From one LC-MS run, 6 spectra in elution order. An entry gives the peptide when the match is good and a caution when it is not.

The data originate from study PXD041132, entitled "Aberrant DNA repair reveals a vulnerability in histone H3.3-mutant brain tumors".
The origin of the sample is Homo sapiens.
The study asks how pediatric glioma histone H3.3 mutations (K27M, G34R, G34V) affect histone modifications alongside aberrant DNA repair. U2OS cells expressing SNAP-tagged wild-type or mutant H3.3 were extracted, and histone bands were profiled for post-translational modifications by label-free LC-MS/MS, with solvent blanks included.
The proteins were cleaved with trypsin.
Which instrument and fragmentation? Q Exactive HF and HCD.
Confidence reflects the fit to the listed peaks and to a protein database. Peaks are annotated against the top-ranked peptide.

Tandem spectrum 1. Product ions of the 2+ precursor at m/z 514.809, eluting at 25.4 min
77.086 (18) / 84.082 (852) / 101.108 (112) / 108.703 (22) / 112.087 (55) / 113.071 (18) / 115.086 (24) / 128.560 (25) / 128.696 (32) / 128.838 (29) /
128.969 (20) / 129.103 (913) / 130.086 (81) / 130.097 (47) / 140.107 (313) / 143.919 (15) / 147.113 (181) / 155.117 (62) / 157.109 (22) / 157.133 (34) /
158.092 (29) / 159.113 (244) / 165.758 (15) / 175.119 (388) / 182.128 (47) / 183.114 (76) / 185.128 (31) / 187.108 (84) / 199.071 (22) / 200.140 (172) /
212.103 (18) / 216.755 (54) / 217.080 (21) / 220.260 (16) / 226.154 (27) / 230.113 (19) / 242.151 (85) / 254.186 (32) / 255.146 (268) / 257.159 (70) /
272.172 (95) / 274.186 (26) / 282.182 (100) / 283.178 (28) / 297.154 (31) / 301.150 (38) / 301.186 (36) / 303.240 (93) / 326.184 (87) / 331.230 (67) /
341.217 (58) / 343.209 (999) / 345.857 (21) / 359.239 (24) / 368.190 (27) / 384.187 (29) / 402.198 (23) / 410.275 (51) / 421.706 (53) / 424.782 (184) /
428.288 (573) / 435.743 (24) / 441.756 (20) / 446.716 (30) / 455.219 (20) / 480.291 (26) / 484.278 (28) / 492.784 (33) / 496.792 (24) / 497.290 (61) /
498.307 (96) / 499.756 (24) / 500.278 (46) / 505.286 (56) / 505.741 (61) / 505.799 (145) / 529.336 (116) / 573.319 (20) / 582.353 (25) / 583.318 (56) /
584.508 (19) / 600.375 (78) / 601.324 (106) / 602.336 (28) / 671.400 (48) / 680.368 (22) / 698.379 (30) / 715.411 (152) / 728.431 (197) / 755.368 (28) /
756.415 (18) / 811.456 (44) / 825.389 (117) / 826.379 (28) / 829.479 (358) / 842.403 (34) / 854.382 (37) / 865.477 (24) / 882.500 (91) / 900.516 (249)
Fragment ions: 147.113 (y(1) +K), 331.230 (y(2) +K(prop)), 428.288 (y(3) +P), 529.336 (y(4) +T), 600.375 (y(5) +A), 671.400 (y(6) +A), 728.431 (y(7) +G), 829.479 (y(8) +T), 900.516 (y(9) +A), 200.140 (b(2) +KA), 301.186 (b(3) +T), 500.278 (b(6) +GAA), 601.324 (b(7) +T), 698.379 (b(8) +P), 882.500 (b(9) +K(prop)), 441.756 (b(9)(2+)), 129.103 (y(1)-H2O), 130.086 (y(1)-NH3), 410.275 (y(3)-H2O), 582.353 (y(5)-H2O), 811.456 (y(8)-H2O), 182.128 (b(2)-H2O), 183.114 (b(2)-NH3), 283.178 (b(3)-H2O), 583.318 (b(7)-H2O), 680.368 (b(8)-H2O), 865.477 (b(9)-NH3), 101.108 (a(1)), 505.799 (precursor-H2O(2+)), 212.103 (int ATG-H2O), 230.113 (int ATG), 301.150 (int ATGA), 84.082 (immonium K-NH3)
Match: KATGAATPK(prop)K
P(correct): 90%
PTMs: propionylation on K9 | Chemical formula: C45H81N13O14 | Calculated monoisotopic mass: 1027.6026 Da | Backbone bonds with an ion: 9 of 9 | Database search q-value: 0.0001

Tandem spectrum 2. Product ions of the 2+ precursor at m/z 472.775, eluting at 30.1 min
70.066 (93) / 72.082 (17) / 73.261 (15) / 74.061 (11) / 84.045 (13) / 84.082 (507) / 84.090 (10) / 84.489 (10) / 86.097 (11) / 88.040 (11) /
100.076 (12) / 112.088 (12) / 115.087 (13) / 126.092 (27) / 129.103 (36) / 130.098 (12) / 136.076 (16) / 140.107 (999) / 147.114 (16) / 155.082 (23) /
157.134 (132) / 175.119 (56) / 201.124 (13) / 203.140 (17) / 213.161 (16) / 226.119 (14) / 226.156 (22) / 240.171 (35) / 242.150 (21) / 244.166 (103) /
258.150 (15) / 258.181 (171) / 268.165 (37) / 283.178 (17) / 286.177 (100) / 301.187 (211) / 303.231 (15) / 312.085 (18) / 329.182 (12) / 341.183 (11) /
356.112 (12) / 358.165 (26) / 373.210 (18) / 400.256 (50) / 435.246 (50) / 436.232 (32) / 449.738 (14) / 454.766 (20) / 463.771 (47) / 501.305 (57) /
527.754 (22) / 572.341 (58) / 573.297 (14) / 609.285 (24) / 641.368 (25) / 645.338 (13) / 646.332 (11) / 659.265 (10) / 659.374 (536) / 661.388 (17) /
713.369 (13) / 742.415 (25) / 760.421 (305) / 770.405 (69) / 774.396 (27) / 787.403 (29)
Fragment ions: 147.114 (y(1) +K), 244.166 (y(2) +P), 301.187 (y(3) +G), 400.256 (y(4) +V), 501.305 (y(5) +T), 572.341 (y(6) +A), 659.374 (y(7) +S), 760.421 (y(8) +T), 286.177 (b(2) +K(prop)T), 373.210 (b(3) +S), 129.103 (y(1)-H2O), 226.156 (y(2)-H2O), 283.178 (y(3)-H2O), 242.150 (y(5)-H2O(2+)), 641.368 (y(7)-H2O), 742.415 (y(8)-H2O), 268.165 (b(2)-H2O), 157.134 (a(1)), 258.181 (a(2)), 463.771 (precursor-H2O(2+)), 155.082 (int GP), 201.124 (int TV), 329.182 (int ATVG), 70.066 (immonium P), 72.082 (immonium V), 74.061 (immonium T), 84.082 (immonium K-NH3)
Match: K(prop)TSATVGPK
P(correct): 90%
PTMs: propionylation on K1 | Chemical formula: C41H73N11O14 | Calculated monoisotopic mass: 943.5338 Da | Backbone bonds with an ion: 8 of 8 | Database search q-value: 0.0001

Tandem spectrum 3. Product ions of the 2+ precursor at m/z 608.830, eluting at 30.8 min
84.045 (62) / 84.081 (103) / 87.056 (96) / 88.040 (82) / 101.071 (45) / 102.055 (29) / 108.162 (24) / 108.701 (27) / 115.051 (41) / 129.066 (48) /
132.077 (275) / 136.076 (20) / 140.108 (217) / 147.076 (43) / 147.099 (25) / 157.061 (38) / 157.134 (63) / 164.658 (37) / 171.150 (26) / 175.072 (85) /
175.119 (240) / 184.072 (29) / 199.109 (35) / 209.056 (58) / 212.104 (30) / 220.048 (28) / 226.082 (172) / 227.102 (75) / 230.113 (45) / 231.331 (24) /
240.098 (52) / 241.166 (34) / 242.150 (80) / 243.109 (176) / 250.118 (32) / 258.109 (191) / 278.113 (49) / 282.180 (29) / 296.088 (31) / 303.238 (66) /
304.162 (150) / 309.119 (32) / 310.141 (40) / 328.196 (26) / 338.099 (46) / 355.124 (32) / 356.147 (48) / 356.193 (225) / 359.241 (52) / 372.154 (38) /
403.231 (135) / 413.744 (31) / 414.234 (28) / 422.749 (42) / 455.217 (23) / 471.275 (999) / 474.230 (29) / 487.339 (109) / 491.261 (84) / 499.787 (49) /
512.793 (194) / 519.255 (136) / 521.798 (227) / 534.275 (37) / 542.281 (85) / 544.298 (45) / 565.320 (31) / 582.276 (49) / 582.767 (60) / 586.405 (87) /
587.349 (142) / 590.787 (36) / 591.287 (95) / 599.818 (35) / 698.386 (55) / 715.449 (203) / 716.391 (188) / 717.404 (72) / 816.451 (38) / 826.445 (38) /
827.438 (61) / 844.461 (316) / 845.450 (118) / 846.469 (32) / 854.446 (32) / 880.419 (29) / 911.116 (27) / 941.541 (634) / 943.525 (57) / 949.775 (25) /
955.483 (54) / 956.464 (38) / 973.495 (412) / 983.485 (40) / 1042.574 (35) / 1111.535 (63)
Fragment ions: 175.119 (y(1) +R), 359.241 (y(2) +K(prop)), 487.339 (y(3) +K), 586.405 (y(4) +V), 715.449 (y(5) +E), 422.749 (y(6)(2+) +E), 941.541 (y(7) +P), 471.275 (y(7)(2+)), 521.798 (y(8)(2+) +T), 565.320 (y(9)(2+) +S), 175.072 (b(2) +SS), 413.744 (y(6)-H2O(2+)), 414.234 (y(6)-NH3(2+)), 512.793 (y(8)-H2O(2+)), 157.061 (b(2)-H2O), 258.109 (b(3)-H2O), 147.076 (a(2)), 356.147 (int PEE), 455.217 (int PEEV), 84.045 (immonium E-H2O), 84.081 (immonium K-NH3), 102.055 (immonium E)
Match: SSTPEEVKK(prop)R
P(correct): 85%
PTMs: propionylation on K9 | Chemical formula: C51H89N15O19 | Calculated monoisotopic mass: 1215.6459 Da | Backbone bonds with an ion: 9 of 9 | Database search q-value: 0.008

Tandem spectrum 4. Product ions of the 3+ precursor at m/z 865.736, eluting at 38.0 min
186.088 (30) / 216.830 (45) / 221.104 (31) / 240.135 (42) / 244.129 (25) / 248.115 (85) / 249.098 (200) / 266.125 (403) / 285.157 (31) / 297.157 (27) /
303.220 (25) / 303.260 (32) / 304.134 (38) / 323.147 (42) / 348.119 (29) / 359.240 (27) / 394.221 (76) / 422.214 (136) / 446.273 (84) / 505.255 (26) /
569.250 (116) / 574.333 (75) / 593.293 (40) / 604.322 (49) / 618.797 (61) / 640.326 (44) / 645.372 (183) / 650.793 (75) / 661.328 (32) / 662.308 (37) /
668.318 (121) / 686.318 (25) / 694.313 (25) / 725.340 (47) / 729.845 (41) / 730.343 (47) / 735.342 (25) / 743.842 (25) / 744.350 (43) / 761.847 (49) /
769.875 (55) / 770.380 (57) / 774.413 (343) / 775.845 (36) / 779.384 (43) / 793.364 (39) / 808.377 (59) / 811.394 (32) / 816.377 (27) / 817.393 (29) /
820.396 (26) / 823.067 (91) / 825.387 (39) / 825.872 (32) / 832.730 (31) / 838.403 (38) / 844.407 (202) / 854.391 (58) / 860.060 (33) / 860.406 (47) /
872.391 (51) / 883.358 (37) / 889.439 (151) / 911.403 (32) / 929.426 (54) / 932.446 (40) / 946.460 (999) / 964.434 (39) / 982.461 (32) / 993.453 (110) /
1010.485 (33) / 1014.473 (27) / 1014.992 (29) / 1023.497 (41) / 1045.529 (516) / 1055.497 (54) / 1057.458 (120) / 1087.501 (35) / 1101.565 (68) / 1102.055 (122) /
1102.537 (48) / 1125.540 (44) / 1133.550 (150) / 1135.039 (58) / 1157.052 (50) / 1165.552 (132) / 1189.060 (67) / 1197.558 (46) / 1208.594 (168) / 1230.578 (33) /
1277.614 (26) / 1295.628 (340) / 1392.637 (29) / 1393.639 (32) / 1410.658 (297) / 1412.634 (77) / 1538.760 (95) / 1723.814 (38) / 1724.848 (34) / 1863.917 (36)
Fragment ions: none made
Match: none found

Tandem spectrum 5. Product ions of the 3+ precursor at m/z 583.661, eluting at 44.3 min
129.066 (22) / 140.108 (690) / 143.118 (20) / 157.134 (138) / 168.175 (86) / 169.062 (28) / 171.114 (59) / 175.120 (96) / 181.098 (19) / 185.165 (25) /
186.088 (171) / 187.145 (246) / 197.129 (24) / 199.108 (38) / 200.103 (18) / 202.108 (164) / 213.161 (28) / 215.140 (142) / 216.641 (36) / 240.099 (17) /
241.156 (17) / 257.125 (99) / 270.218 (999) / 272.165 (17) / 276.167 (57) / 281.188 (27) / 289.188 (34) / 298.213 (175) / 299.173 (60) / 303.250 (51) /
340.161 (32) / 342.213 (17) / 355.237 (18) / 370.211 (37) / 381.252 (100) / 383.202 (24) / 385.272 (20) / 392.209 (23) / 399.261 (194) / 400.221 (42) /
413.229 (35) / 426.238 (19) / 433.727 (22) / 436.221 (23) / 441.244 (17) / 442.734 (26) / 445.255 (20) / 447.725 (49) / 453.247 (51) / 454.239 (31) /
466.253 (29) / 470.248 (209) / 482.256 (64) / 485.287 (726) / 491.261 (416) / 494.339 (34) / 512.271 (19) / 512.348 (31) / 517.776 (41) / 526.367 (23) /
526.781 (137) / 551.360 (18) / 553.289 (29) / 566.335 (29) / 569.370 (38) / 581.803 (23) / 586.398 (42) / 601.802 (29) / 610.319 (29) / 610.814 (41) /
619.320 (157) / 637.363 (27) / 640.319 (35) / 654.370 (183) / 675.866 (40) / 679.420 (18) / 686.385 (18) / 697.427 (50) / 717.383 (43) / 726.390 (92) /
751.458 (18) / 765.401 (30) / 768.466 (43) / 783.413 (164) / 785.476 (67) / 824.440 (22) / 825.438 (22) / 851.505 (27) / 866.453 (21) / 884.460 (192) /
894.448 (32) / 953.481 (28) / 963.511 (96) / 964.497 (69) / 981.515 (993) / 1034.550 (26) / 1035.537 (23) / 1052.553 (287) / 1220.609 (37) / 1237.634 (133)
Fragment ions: 175.120 (y(1) +R), 276.167 (y(2) +T), 413.229 (y(3) +H), 470.248 (y(4) +G), 654.370 (y(5) +K(prop)), 783.413 (y(6) +E), 392.209 (y(6)(2+)), 884.460 (y(7) +T), 442.734 (y(7)(2+)), 981.515 (y(8) +P), 491.261 (y(8)(2+)), 1052.553 (y(9) +A), 526.781 (y(9)(2+)), 1237.634 (y(11) +GQ), 619.320 (y(11)(2+)), 675.866 (y(12)(2+) +I), 726.390 (y(13)(2+) +T), 298.213 (b(2) +K(prop)I), 399.261 (b(3) +T), 512.348 (b(4) +I), 569.370 (b(5) +G), 697.427 (b(6) +Q), 768.466 (b(7) +A), 765.401 (y(6)-H2O), 383.202 (y(6)-H2O(2+)), 866.453 (y(7)-H2O), 433.727 (y(7)-H2O(2+)), 963.511 (y(8)-H2O), 964.497 (y(8)-NH3), 482.256 (y(8)-H2O(2+)), 1034.550 (y(9)-H2O), 517.776 (y(9)-H2O(2+)), 581.803 (y(10)-H2O(2+)), 1220.609 (y(11)-NH3), 610.319 (y(11)-H2O(2+)), 717.383 (y(13)-H2O(2+)), 281.188 (b(2)-NH3), 381.252 (b(3)-H2O), 494.339 (b(4)-H2O), 551.360 (b(5)-H2O), 679.420 (b(6)-H2O), 157.134 (a(1)), 270.218 (a(2)), 143.118 (int IG-CO), 171.114 (int IG), 181.098 (int PT-H2O), 186.088 (int GQ), 187.145 (int IT-CO), 197.129 (int IT-H2O), 199.108 (int PT), 200.103 (int QA), 215.140 (int IT), 257.125 (int GQA), 299.173 (int IGQ), 370.211 (int IGQA), 400.221 (int TIGQ), 512.271 (int PTEK(prop))
Match: K(prop)ITIGQAPTEK(prop)GHTR
P(correct): 80%
Not ruled out: (prop)-KITIGQAPTEK(prop)GHTR, probability 10%
The site of the modification is ambiguous.

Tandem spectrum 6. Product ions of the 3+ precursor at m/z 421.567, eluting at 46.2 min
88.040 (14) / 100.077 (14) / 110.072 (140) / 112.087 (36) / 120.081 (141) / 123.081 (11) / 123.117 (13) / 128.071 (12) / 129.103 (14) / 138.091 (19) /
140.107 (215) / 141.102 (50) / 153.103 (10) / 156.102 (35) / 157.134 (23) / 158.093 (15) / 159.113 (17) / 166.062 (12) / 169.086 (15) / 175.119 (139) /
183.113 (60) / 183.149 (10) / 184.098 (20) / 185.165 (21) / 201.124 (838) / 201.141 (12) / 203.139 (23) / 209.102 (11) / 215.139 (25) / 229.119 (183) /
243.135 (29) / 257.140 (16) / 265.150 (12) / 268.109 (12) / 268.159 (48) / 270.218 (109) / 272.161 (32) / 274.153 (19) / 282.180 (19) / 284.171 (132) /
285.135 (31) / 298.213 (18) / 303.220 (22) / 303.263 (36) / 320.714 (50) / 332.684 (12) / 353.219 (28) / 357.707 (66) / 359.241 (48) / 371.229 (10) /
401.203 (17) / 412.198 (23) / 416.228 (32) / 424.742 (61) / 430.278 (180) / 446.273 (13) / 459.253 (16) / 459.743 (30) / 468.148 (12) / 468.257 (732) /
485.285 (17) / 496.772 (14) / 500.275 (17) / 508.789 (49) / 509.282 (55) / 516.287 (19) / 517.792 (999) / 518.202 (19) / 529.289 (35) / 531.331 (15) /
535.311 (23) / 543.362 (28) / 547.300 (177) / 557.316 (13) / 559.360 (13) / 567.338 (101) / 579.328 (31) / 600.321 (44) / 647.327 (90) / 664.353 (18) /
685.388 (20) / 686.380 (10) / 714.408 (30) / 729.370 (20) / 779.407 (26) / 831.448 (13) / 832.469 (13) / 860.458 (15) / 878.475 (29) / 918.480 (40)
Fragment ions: 175.119 (y(1) +R), 535.311 (y(4) +GFR), 268.159 (y(4)(2+)), 664.353 (y(5) +E), 332.684 (y(5)(2+)), 424.742 (y(6)(2+) +K(prop)), 468.257 (y(7)(2+) +S), 517.792 (y(8)(2+) +V), 229.119 (b(2) +DL), 158.093 (y(1)-NH3), 647.327 (y(5)-NH3), 831.448 (y(6)-NH3), 416.228 (y(6)-NH3(2+)), 918.480 (y(7)-NH3), 459.253 (y(7)-H2O(2+)), 459.743 (y(7)-NH3(2+)), 508.789 (y(8)-H2O(2+)), 509.282 (y(8)-NH3(2+)), 88.040 (a(1)), 201.124 (a(2)), 272.161 (int SK(prop)), 353.219 (int VSK(prop)-H2O), 371.229 (int VSK(prop)), 401.203 (int SK(prop)E), 500.275 (int VSK(prop)E), 112.087 (immonium R-NH3), 120.081 (immonium F)
Match: DLVSK(prop)EGFRR
P(correct): 90%
PTMs: propionylation on K5 | Chemical formula: C55H91N17O17 | Calculated monoisotopic mass: 1261.6779 Da | Backbone bonds with an ion: 6 of 9 | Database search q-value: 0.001